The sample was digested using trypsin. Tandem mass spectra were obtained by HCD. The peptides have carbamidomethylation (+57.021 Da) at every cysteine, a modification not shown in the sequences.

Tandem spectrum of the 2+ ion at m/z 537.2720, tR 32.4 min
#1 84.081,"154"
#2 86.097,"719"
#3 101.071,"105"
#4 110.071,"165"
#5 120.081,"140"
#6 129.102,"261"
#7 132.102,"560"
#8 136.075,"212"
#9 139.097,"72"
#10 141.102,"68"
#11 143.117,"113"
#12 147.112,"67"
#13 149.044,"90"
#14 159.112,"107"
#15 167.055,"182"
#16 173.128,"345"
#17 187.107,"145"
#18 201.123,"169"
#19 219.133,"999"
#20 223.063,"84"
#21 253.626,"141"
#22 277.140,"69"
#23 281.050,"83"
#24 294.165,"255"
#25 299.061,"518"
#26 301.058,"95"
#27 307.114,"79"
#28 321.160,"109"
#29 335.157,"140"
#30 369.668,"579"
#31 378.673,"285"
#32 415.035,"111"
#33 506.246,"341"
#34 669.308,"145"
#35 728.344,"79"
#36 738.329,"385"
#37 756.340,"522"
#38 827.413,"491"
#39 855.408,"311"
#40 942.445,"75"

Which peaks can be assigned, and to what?
132.102 y1
219.133 y2
294.165 b2
506.246 b4
253.626 b4 2+
669.308 b5
335.157 b5 2+
756.340 b6
378.673 b6 2+
855.408 b7
942.445 b8
201.123 y2-H2O
277.140 b2-NH3
738.329 b6-H2O
369.668 b6-H2O 2+
728.344 a6
827.413 a7
159.112 SV-CO internal
187.107 SV internal
86.097 immonium L/I
110.071 immonium H
136.075 immonium Y

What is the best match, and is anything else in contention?
RHPDYSVSL
Est. probability: 99%

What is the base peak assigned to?
It is y2 at m/z 219.133: the last 2 residues (SL), charge 1+.

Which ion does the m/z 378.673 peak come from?
m/z 378.673 is assigned as b6 2+, that is, the first 6 residues (RHPDYS), charge 2+.

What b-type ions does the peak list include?
b2, b4, b5, b6, b7 and b8.

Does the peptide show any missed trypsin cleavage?
Missed cleavage count: 1; located after R1.